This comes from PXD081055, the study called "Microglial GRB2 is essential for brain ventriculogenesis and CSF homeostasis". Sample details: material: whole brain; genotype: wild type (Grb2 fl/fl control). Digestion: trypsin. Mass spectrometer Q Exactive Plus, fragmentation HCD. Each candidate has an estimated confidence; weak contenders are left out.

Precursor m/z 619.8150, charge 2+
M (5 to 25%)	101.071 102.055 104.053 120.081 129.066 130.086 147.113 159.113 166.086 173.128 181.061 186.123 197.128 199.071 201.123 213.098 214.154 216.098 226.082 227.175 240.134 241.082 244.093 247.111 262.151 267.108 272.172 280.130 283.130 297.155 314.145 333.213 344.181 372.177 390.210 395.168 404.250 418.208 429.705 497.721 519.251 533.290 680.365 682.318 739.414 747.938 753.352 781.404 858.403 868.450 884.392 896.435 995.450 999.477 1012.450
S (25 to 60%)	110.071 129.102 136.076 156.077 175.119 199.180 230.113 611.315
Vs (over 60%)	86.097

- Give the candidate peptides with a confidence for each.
  #1 LIQMAYESQR - 99%

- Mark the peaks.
  86.097 (Imm-L/I), 101.071 (Imm-Q), 102.055 (Imm-E), 104.053 (Imm-M), 136.076 (Imm-Y), 175.119 (y1+), 199.180 (a2+), 227.175 (b2+), 390.210 (y3+), 497.721 (y8-H2O++), 519.251 (y4+), 682.318 (y5+), 753.352 (y6+), 884.392 (y7+), 1012.450 (y8+)

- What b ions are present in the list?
  b2.

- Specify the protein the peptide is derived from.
  E3 ubiquitin-protein ligase LRSAM1 (Lrsam1, Q80ZI6), residues 401 to 410.

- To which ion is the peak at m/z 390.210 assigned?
  The peak at m/z 390.210 is assigned to y3+, which represents the last 3 residues (SQR), charge 1+.